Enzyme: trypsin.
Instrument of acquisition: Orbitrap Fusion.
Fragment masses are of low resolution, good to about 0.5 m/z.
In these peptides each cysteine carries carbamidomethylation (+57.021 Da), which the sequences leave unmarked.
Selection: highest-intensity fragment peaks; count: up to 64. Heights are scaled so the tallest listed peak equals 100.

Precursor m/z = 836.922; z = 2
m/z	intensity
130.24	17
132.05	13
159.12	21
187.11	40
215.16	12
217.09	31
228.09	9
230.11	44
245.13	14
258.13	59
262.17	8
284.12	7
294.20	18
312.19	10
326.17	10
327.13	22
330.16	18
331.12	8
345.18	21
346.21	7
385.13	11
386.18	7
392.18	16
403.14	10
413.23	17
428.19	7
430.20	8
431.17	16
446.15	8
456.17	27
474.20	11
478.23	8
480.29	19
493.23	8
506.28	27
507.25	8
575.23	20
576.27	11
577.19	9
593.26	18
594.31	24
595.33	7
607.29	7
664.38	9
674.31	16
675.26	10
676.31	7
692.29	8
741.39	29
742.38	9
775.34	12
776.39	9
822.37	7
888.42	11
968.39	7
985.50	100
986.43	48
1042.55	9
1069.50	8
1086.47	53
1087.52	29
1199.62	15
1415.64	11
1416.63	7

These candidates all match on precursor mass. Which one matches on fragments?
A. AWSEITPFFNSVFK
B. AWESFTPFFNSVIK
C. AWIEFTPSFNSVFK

Option: A; peptide: AWSEITPFFNSVFK. Count of matched b and y ions: 14 for A, 6 for B and 6 for C.

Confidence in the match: 99%
Matched peaks: 985.50 [y8], 258.13 [b2], 1086.47 [y9], 986.43 [y8 iso1], 230.11 [a2], 741.39 [y6], 1087.52 [y9 iso1], 456.17 [b4-H2O], 594.31 [y5], 327.13 [b3-H2O], 159.12 [imm. W], 345.18 [b3], 480.29 [y4], 294.20 [y2], 1199.62 [y10], 1415.64 [y12], 474.20 [b4], 888.42 [y7], 742.38 [y6 iso1], 1069.50 [y9-NH3], 493.23 [y8²⁺], 446.15 [a4], 968.39 [y8-NH3], 1416.63 [y12 iso1], 595.33 [y5 iso1]